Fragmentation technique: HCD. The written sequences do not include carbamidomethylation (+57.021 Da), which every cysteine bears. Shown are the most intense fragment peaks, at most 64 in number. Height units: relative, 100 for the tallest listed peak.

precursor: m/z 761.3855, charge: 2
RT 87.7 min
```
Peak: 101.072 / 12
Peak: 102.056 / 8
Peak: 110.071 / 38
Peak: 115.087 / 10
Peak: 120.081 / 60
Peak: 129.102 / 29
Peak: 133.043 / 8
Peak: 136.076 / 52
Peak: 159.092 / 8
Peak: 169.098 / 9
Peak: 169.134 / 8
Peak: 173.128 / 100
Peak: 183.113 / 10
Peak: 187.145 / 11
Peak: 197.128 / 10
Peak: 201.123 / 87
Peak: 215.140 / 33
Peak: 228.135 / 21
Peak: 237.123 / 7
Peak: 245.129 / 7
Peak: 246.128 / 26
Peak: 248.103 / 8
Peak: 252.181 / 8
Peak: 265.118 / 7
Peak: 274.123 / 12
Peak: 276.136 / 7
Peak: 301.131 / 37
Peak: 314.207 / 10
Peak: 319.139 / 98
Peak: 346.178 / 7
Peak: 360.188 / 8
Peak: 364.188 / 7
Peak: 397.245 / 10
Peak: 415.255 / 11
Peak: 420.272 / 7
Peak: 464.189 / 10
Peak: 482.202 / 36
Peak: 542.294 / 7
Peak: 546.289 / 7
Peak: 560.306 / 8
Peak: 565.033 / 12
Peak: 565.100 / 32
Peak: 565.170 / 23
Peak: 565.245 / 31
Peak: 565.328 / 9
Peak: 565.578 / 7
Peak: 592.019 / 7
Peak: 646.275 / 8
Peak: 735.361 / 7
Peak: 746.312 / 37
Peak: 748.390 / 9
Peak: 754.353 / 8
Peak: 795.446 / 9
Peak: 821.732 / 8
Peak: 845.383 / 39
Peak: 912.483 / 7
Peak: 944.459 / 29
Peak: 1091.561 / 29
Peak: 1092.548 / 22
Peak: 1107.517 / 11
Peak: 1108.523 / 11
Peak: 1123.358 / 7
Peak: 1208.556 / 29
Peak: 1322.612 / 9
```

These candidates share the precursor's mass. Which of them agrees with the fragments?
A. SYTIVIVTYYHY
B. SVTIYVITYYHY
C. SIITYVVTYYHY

C, sequence SIITYVVTYYHY. b and y ions that find a matching peak: 4 for A, 3 for B and 10 for C.

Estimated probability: 0.99
Annotated peaks:
Imm-H	110.07
Imm-Y	136.08
a2	173.13
b2-H2O	183.11
internal IT-CO	187.15
internal IT-H2O	197.13
b2	201.12
internal IT	215.14
internal TY-CO	237.12
internal TY	265.12
y2-H2O	301.13
b3	314.21
y2	319.14
internal TYV-H2O	346.18
internal TYV	364.19
b4-H2O	397.25
b4	415.26
y3-H2O	464.19
y3	482.20
b5-H2O	560.31
y5	746.31
y6	845.38
y7	944.46
y8	1107.52
y8 isotope	1108.52
y9	1208.56